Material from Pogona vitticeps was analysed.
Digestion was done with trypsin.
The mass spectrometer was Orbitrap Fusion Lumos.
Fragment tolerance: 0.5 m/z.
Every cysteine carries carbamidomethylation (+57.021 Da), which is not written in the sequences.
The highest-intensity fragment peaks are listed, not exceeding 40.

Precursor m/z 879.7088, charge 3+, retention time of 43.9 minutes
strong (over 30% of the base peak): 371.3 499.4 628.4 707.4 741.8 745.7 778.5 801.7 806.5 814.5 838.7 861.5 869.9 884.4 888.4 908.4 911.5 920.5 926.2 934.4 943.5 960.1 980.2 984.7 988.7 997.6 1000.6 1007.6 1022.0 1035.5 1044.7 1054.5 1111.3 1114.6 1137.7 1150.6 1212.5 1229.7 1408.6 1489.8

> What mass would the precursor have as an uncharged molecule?
2636.105 Da = 3 × (m/z − 1.00728).

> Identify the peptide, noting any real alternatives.
RSTDCSVQTDEEDNGEWEQPVR
How sure: 0.99

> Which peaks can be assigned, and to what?
371.3 -> y3, 499.4 -> y4, 628.4 -> y5, 707.4 -> b6, 806.5 -> b7, 814.5 -> y6, 934.4 -> b8, 943.5 -> y7, 1000.6 -> y8, 1035.5 -> b9, 1114.6 -> y9, 1150.6 -> b10, 1229.7 -> y10, 1408.6 -> b12

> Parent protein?
Protein bassoon isoform X1 (BSN, A0ABM5FKL8), residues 2649 to 2670.

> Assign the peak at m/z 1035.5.
mz=1035.5; ion=b9; description=the first 9 residues (RSTDCSVQT), charge 1+